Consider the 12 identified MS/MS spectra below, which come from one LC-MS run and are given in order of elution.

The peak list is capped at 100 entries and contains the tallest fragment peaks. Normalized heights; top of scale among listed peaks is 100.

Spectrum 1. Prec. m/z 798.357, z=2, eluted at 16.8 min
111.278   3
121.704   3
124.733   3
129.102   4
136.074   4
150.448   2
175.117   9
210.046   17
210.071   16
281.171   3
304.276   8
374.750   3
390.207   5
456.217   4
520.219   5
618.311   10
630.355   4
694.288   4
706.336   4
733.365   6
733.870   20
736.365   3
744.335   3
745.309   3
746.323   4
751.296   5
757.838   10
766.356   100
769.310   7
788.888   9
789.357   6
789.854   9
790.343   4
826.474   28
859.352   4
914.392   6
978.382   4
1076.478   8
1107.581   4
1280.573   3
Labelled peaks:
175.12  y1 +R
390.21  y4 +SAG
618.31  y6 +VE
1076.48  y10
520.22  b4
978.38  b8
456.22  b4-CH4SO
914.39  b8-CH4SO
789.36  precursor-H2O++
789.85  precursor-NH3++
ID: RTM[+15.9949]DTQNDVESAGR (0.90)
Modified residues: oxidation on M3
Formula: C60H102N22O27S
Precursor neutral mass: 1594.699 Da
Stretches of unproven order: R1-D4, T5-D8, V9-E10, S11-G13

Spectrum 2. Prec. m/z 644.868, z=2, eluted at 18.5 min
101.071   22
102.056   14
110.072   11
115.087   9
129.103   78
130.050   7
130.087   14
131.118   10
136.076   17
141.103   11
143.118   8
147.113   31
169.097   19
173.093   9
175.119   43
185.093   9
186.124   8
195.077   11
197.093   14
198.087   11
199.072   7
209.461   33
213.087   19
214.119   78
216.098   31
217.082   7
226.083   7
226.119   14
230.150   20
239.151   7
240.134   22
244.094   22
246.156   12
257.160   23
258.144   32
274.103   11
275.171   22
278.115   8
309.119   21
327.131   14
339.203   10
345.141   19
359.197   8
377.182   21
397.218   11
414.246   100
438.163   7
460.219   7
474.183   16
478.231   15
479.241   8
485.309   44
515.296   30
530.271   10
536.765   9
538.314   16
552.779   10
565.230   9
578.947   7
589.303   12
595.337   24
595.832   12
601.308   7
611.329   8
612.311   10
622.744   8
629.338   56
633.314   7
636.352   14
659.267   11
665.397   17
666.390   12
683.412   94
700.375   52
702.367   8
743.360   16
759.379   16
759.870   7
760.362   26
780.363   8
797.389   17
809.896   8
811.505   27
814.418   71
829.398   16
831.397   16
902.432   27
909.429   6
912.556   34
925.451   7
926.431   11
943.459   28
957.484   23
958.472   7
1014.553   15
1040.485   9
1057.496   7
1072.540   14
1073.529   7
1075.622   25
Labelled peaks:
147.11  y1 +K
275.17  y2 +Q
485.31  y4 +PI
683.41  y6 +PT
811.51  y7 +K
912.56  y8 +T
1075.62  y9 +Y
538.31  y9++
595.34  y10++ +N
214.12  b2 +VN
377.18  b3 +Y
478.23  b4 +T
1014.55  b9
129.10  y1-H2O
130.09  y1-NH3
257.16  y2-H2O
258.14  y2-NH3
665.40  y6-H2O
666.39  y6-NH3
197.09  b2-NH3
460.22  b4-H2O
589.30  b5-NH3
186.12  a2
636.35  precursor-NH3++
339.20  internal-PIQ
101.07  immonium Q
136.08  immonium Y
ID: VNYTKPTPIQK (0.99)
Modified residues: none
Formula: C59H97N15O17
Precursor neutral mass: 1287.721 Da
Stretches of unproven order: P6-T7, P8-I9

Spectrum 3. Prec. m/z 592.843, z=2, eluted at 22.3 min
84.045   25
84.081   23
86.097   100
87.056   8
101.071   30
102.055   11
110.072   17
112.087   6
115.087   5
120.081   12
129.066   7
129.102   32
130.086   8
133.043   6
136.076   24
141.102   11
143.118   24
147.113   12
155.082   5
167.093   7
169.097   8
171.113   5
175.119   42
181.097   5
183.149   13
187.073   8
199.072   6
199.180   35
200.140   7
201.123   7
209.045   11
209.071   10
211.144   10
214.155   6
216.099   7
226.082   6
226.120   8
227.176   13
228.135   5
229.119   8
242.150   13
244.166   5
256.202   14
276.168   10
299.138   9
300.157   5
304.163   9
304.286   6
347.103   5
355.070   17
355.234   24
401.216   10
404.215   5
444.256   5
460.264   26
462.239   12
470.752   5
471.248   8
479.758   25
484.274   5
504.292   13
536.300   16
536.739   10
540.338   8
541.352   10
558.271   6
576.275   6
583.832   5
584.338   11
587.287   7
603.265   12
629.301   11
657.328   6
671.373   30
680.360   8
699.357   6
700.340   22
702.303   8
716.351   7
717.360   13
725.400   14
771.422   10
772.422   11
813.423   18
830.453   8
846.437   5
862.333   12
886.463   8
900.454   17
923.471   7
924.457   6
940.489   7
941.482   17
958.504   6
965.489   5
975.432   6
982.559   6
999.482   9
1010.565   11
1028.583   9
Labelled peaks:
175.12  y1 +R
304.16  y2 +E
460.26  y3 +R
717.36  y6 +AAD
830.45  y7 +L
958.50  y8 +Q
479.76  y8++
536.30  y9++ +I
227.18  b2 +LI
355.23  b3 +Q
1010.57  b9
629.30  y5-NH3
699.36  y6-H2O
700.34  y6-NH3
813.42  y7-NH3
940.49  y8-H2O
941.48  y8-NH3
470.75  y8-H2O++
471.25  y8-NH3++
199.18  a2
583.83  precursor-H2O++
84.05  immonium E-H2O
86.10  immonium L/I
101.07  immonium Q
102.06  immonium E
112.09  immonium R-NH3
ID: LIQLAADRER (0.99)
Modified residues: none
Formula: C50H89N17O16
Precursor neutral mass: 1183.671 Da
Stretches of unproven order: A5-D7

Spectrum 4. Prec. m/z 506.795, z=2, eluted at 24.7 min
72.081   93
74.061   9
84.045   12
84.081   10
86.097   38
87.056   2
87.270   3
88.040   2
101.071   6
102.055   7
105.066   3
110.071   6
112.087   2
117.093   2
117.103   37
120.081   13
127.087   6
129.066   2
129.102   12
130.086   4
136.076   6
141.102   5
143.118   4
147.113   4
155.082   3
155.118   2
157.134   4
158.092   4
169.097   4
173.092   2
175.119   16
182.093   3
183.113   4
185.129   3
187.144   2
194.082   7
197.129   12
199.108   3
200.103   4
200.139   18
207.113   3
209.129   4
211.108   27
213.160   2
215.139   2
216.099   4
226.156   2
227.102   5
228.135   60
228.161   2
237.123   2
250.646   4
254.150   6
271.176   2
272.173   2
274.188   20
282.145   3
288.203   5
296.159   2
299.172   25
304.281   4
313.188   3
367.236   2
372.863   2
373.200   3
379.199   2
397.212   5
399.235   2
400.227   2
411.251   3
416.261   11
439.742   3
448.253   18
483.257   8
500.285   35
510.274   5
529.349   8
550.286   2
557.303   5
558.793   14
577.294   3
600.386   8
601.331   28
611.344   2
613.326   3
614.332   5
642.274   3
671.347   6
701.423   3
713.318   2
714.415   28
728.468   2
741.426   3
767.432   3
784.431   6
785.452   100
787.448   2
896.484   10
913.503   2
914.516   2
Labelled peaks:
175.12  y1 +R
274.19  y2 +V
500.29  y4 +PE
250.65  y4++
601.33  y5 +T
714.42  y6 +L
785.45  y7 +A
913.50  y8 +Q
228.14  b2 +VQ
299.17  b3 +A
158.09  y1-NH3
483.26  y4-NH3
896.48  y8-NH3
448.25  y8-H2O++
211.11  b2-NH3
282.15  b3-NH3
200.14  a2
271.18  a3
157.13  internal-AL-CO
185.13  internal-AL
187.14  internal-LT-CO
197.13  internal-LT-H2O
199.11  internal-TP
200.10  internal-QA
215.14  internal-LT
227.10  internal-PE
313.19  internal-QAL
72.08  immonium V
74.06  immonium T
84.05  immonium E-H2O
86.10  immonium L/I
101.07  immonium Q
102.06  immonium E
112.09  immonium R-NH3
ID: VQALTPEVR (0.99)
Modified residues: none
Formula: C44H77N13O14
Precursor neutral mass: 1011.575 Da
Stretches of unproven order: P6-E7

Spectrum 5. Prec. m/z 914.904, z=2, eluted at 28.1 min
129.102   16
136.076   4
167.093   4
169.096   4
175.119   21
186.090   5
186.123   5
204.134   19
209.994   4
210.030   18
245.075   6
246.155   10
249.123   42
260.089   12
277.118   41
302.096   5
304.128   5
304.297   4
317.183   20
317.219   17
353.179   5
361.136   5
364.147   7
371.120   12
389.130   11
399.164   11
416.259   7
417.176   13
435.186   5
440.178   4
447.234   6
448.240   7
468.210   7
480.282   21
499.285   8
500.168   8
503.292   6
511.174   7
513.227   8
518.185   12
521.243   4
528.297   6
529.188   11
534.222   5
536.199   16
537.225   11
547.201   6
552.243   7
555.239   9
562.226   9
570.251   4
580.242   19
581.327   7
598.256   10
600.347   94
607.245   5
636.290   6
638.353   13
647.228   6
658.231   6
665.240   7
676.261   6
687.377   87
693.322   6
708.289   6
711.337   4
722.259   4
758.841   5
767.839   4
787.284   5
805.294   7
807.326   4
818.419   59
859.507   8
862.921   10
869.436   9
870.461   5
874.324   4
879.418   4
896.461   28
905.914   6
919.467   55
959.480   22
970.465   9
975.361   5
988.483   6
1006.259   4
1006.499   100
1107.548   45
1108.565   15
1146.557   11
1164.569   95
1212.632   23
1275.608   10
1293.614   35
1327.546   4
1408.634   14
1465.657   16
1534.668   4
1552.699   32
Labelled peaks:
175.12  y1 +R
246.16  y2 +A
416.26  y4 +VA
503.29  y5 +S
600.35  y6 +P
687.38  y7 +S
818.42  y8 +M
919.47  y9 +T
1006.50  y10 +S
1107.55  y11 +T
1164.57  y12 +G
1293.61  y13 +E
1408.63  y14 +D
1465.66  y15 +G
1552.70  y16 +S
277.12  b2 +FE
364.15  b3 +S
536.20  b5 +GD
665.24  b6 +E
722.26  b7 +G
988.48  y10-H2O
1146.56  y12-H2O
1275.61  y13-H2O
1534.67  y16-H2O
767.84  y16-H2O++
518.19  b5-H2O
647.23  b6-H2O
805.29  b8-H2O
249.12  a2
245.08  internal-DE
260.09  internal-SGD
302.10  internal-GDE
389.13  internal-ESGD
ID: FESGDEGTSTMSPSVAAR (0.99)
Modified residues: none
Formula: C74H117N21O31S
Precursor neutral mass: 1827.793 Da
Stretches of unproven order: F1-E2, V15-A16

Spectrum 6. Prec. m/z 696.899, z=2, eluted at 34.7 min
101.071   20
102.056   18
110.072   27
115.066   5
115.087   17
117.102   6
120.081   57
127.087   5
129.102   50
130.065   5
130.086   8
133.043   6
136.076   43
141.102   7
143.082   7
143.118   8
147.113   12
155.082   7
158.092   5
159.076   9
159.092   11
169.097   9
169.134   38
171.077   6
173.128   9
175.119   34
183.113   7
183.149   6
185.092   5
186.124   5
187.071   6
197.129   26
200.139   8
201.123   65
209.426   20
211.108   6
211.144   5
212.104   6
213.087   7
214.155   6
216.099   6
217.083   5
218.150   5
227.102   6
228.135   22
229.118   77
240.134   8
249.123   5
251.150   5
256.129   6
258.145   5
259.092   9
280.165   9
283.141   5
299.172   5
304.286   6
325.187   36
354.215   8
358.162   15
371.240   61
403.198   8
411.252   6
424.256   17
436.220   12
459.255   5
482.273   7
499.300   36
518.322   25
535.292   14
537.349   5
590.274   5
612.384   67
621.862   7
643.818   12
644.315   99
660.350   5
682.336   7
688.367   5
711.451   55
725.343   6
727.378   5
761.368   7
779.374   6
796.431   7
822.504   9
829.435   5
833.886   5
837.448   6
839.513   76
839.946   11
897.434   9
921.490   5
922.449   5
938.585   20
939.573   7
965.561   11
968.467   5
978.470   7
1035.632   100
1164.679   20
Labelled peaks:
175.12  y1 +R
371.24  y3 +PV
499.30  y4 +Q
612.38  y5 +L
711.45  y6 +V
839.51  y7 +Q
938.59  y8 +V
1035.63  y9 +P
518.32  y9++
1164.68  y10 +E
229.12  b2 +VE
358.16  b3 +E
682.34  b6 +PVQ
158.09  y1-NH3
354.22  y3-NH3
482.27  y4-NH3
211.11  b2-H2O
201.12  a2
169.13  internal-PV-CO
197.13  internal-PV
200.14  internal-VQ-CO
227.10  internal-EP
228.14  internal-VQ
259.09  internal-EE
325.19  internal-PVQ
424.26  internal-PVQV
101.07  immonium Q
102.06  immonium E
ID: VEEPVQVLQPVR (0.99)
Modified residues: none
Formula: C62H105N17O19
Precursor neutral mass: 1391.783 Da
Stretches of unproven order: V1-E2, P10-V11

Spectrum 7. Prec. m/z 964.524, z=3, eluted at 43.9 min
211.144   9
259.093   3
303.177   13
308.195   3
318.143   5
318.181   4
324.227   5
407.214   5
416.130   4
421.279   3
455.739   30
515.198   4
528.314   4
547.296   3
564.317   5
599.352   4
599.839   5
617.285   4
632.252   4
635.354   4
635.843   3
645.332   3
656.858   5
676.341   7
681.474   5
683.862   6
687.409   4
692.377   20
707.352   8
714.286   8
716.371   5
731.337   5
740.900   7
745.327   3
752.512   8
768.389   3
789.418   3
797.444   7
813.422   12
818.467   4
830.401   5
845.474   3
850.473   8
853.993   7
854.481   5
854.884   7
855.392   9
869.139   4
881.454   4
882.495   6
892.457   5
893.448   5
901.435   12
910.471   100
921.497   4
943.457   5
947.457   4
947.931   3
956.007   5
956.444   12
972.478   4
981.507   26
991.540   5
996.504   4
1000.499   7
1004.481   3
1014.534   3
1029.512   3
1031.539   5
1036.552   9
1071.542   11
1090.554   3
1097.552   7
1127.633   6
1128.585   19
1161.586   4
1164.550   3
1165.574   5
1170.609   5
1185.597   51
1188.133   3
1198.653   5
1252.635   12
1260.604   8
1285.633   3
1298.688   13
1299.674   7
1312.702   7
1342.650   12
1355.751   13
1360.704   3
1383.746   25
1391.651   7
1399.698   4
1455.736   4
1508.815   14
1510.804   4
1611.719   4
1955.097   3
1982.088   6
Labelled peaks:
303.18  y3 +AGR
645.33  y7
716.37  y8 +A
813.42  y9 +P
407.21  y9++
910.47  y10 +P
455.74  y10++
981.51  y11 +A
1128.59  y12 +F
1185.60  y13 +G
1298.69  y14 +L
1508.82  y16 +PL
707.35  b8
1014.53  b11 +PPL
1127.63  b12 +I
564.32  b12++
1198.65  b13 +A
599.84  b13++
1312.70  b14 +N
656.86  b14++
1383.75  b15 +A
692.38  b15++
740.90  b16++ +P
797.44  b17++ +L
853.99  b18++ +L
882.50  b19++ +G
1982.09  b21 +FA
991.54  b21++
892.46  y10-H2O
893.45  y10-NH3
683.86  b15-NH3++
845.47  b18-NH3++
1355.75  a15
211.14  internal-PL
308.20  internal-PPL
318.18  internal-LGF
324.23  internal-PLI
421.28  internal-PPLI
528.31  internal-PLLGF
599.35  internal-PLLGFA
ID: GGPGGPQRPPLIANAPLLGFAPPAGGIDAGR (0.99)
Modified residues: none
Formula: C130H207N39O36
Precursor neutral mass: 2890.550 Da
Stretches of unproven order: G1-R8, P9-L11, G25-D28, A29-R31

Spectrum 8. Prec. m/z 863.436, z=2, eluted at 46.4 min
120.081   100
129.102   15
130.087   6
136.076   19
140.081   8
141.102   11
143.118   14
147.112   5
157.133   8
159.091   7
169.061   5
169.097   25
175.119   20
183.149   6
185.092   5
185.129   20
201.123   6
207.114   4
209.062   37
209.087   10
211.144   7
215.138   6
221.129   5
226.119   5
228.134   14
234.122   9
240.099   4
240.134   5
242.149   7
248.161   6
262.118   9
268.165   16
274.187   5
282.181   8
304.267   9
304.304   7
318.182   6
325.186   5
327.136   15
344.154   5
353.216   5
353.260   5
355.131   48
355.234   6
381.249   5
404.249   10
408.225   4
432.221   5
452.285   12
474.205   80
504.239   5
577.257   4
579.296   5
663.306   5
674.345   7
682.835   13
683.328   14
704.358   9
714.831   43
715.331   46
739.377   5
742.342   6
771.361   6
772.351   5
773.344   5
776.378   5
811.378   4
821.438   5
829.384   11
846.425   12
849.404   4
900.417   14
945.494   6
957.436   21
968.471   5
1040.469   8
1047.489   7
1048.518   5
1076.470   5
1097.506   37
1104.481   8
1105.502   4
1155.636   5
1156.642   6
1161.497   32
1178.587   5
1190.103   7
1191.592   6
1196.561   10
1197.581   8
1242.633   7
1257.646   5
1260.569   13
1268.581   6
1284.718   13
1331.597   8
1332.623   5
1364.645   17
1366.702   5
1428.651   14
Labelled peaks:
175.12  y1 +R
432.22  y4 +AAD
579.30  y5 +F
742.34  y6 +Y
829.38  y7 +S
900.42  y8 +A
957.44  y9 +G
1104.48  y10 +M[+15.9949]
1161.50  y11 +G
1260.57  y12 +V
1331.60  y13 +A
1428.65  y14 +P
714.83  y14++
771.36  y15++ +L
185.13  b2 +LA
344.15  y3-NH3
811.38  y7-H2O
1097.51  y11-CH4SO
1196.56  y12-CH4SO
682.84  y14-CH4SO++
739.38  y15-CH4SO++
157.13  a2
228.13  internal-AVG
268.17  internal-PAV
282.18  internal-ALP
325.19  internal-PAVG
353.22  internal-ALPA
381.25  internal-LPAV
120.08  immonium F
136.08  immonium Y
715.33  y14++ isotope
ID: LALPAVGM[+15.9949]GASYFAADR (0.99)
Modified residues: oxidation on M8
Formula: C77H120N20O23S
Precursor neutral mass: 1724.857 Da
Stretches of unproven order: L1-A2, A14-D16

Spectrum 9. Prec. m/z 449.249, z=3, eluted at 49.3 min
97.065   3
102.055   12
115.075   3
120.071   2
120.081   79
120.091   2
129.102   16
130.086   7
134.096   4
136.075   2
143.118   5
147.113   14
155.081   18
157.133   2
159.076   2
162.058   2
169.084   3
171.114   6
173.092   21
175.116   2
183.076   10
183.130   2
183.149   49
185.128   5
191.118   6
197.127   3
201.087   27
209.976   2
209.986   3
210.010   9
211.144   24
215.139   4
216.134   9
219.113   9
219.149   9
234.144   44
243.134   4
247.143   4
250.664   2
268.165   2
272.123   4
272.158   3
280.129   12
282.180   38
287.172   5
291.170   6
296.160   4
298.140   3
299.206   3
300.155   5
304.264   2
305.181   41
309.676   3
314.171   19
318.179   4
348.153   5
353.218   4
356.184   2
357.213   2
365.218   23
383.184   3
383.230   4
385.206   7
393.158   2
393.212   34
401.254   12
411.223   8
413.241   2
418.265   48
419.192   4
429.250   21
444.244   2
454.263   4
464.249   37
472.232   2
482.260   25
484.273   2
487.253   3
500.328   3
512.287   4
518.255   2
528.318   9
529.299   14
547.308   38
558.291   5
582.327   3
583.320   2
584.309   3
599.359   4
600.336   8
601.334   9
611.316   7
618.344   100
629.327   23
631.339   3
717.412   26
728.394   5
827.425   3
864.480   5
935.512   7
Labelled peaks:
147.11  y1 +K
234.14  y2 +S
305.18  y3 +A
418.27  y4 +L
547.31  y5 +E
618.34  y6 +A
309.68  y6++
717.41  y7 +V
864.48  y8 +F
935.51  y9 +A
201.09  b2 +EA
298.14  b3 +P
411.22  b4 +I
482.26  b5 +A
629.33  b6 +F
728.39  b7 +V
129.10  y1-H2O
130.09  y1-NH3
216.13  y2-H2O
287.17  y3-H2O
529.30  y5-H2O
600.34  y6-H2O
183.08  b2-H2O
280.13  b3-H2O
393.21  b4-H2O
464.25  b5-H2O
611.32  b6-H2O
102.06  a1
173.09  a2
383.23  a4
454.26  a5
601.33  a6
143.12  internal-VA-CO
157.13  internal-IA-CO
159.08  internal-AS
171.11  internal-VA
183.15  internal-PI-CO
185.13  internal-IA
191.12  internal-AF-CO
211.14  internal-PI
215.14  internal-EL-CO
219.11  internal-AF
219.15  internal-FV-CO
243.13  internal-EL
247.14  internal-FV
272.16  internal-LAS
282.18  internal-API
296.16  internal-AEL-H2O
300.16  internal-VAE
314.17  internal-AEL
318.18  internal-AFV
353.22  internal-APIA
385.21  internal-AELA
413.24  internal-VAEL
429.25  internal-PIAF
528.32  internal-PIAFV
120.08  immonium F
ID: EAPIAFVAELASK (0.99)
Modified residues: none
Formula: C62H100N14O19
Precursor neutral mass: 1344.725 Da
Stretches of unproven order: E1-A2

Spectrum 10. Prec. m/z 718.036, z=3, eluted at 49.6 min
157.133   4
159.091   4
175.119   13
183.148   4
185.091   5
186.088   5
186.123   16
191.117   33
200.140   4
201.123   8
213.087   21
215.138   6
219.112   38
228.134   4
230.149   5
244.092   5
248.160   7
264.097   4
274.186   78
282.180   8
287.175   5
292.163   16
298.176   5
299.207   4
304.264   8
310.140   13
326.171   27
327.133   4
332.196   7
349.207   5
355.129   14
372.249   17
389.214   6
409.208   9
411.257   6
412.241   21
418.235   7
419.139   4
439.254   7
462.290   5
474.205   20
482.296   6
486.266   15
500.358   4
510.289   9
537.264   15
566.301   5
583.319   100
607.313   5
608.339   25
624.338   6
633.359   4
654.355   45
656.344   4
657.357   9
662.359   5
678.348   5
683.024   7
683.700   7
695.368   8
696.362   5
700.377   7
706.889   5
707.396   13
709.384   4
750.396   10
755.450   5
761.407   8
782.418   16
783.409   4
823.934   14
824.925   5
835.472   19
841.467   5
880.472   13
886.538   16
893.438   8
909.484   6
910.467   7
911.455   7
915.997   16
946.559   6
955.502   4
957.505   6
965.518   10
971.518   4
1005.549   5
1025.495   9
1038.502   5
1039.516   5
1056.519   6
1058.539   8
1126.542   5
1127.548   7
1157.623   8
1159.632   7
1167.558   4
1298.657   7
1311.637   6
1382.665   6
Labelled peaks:
175.12  y1 +R
274.19  y2 +V
389.21  y3 +D
486.27  y4 +P
583.32  y5 +P
292.16  y5++
654.36  y6 +A
782.42  y7 +Q
910.47  y8 +Q
1025.50  y9 +D
1126.54  y10 +T
1311.64  y12 +NA
1382.67  y13 +A
219.11  b2 +AF
332.20  b3 +L
657.36  b6 +PDI
893.44  y8-NH3
191.12  a2
310.14  internal-PPD
326.17  internal-LPD
409.21  internal-PPDV
439.25  internal-LPDI
510.29  internal-PDILA
1127.55  y10 isotope
ID: AFLPDILANATDQQAPPDVR (0.99)
Modified residues: none
Formula: C95H150N26O31
Precursor neutral mass: 2151.086 Da
Stretches of unproven order: A1-F2, P4-I6, N9-A10

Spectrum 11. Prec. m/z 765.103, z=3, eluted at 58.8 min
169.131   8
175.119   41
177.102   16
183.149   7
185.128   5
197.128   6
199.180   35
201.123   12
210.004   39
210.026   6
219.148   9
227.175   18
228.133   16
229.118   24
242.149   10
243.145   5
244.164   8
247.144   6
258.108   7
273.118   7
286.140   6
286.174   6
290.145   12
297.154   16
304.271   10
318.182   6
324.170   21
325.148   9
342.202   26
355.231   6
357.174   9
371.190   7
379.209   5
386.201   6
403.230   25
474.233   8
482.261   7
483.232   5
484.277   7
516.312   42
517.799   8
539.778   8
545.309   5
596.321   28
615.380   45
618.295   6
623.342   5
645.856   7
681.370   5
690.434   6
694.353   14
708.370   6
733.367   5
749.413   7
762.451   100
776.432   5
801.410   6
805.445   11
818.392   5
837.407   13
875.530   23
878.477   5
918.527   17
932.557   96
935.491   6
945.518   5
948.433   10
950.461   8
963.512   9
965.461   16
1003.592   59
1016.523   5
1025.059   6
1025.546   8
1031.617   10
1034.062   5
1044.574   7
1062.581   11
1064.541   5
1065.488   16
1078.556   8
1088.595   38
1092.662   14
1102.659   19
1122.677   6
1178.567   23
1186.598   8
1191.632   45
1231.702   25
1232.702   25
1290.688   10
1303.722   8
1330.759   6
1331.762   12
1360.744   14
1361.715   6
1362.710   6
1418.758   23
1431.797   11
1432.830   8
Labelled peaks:
175.12  y1 +R
290.15  y2 +D
403.23  y3 +L
516.31  y4 +L
615.38  y5 +V
762.45  y6 +F
875.53  y7 +I
932.56  y8 +G
1003.59  y9 +A
1102.66  y10 +V
1231.70  y11 +E
1330.76  y12 +V
1431.80  y13 +T
1034.06  y18++
227.18  b2 +LL
355.23  b3 +Q
484.28  b4 +E
963.51  b8
482.26  b8++
1062.58  b9 +V
1191.63  b10 +E
596.32  b10++
1290.69  b11 +V
645.86  b11++
681.37  b12++ +A
1418.76  b13 +G
273.12  y2-NH3
386.20  y3-NH3
776.43  y14-NH3++
1025.06  y18-H2O++
1025.55  y18-NH3++
945.52  b8-H2O
1044.57  b9-H2O
199.18  a2
201.12  internal-TV
219.15  internal-FV-CO
228.13  internal-VAG
229.12  internal-VE
242.15  internal-LQ
247.14  internal-FV
258.11  internal-QE
318.18  internal-GIF
342.20  internal-LLD
357.17  internal-EVAG
371.19  internal-LQE
379.21  internal-LQH
1232.70  y11 isotope
ID: LLQELQHTVEVAGIFVLLDR (0.99)
Modified residues: none
Formula: C105H173N27O30
Precursor neutral mass: 2292.287 Da
Stretches of unproven order: L5-H7

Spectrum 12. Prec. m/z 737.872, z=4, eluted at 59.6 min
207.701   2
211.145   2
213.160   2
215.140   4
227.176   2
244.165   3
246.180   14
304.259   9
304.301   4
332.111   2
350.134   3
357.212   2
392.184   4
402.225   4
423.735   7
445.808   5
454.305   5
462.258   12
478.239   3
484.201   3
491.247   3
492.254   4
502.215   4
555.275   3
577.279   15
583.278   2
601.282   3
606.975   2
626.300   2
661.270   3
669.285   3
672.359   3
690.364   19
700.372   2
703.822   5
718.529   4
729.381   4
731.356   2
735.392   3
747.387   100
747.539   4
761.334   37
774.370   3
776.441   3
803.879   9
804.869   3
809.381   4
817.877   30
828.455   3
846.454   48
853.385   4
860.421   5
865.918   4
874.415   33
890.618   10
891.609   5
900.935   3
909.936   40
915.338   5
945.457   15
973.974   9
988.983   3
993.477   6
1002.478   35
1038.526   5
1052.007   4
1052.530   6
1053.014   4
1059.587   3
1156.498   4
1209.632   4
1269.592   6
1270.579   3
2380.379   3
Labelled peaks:
246.18  y2 +VK
462.26  y4 +SE
577.28  y5 +D
690.36  y6 +L
747.39  y7 +G
846.45  y8 +V
423.74  y8++
1059.59  y11 +GGV
669.29  b6
915.34  b8 +MD
1156.50  b10 +QL
1269.59  b11 +L
703.82  b12++ +H
761.33  b13++ +D
817.88  b14++ +I
874.42  b15++ +L
583.28  b15+++
909.94  b16++ +A
945.46  b17++ +A
973.97  b18++ +G
1002.48  b19++ +G
1052.01  b20++ +V
357.21  y3-H2O
672.36  y6-H2O
729.38  y7-H2O
828.46  y8-H2O
626.30  b11-H2O++
865.92  b15-NH3++
900.94  b16-H2O++
993.48  b19-H2O++
227.18  internal-LL
ID: TVSEHDMDQLLHDILAAGGVVGLDSEVK (0.99)
Modified residues: none
Formula: C126H206N34O45S
Precursor neutral mass: 2947.459 Da
Stretches of unproven order: T1-D6, M7-D8, Q9-L10, S25-E26, V27-K28

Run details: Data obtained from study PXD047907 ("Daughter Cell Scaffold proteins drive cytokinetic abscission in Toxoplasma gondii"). The sample under study is from Toxoplasma gondii GT1. Experimental condition: material: tachyzoites. Digestion was done with trypsin. Mass spectrometer used: Q Exactive.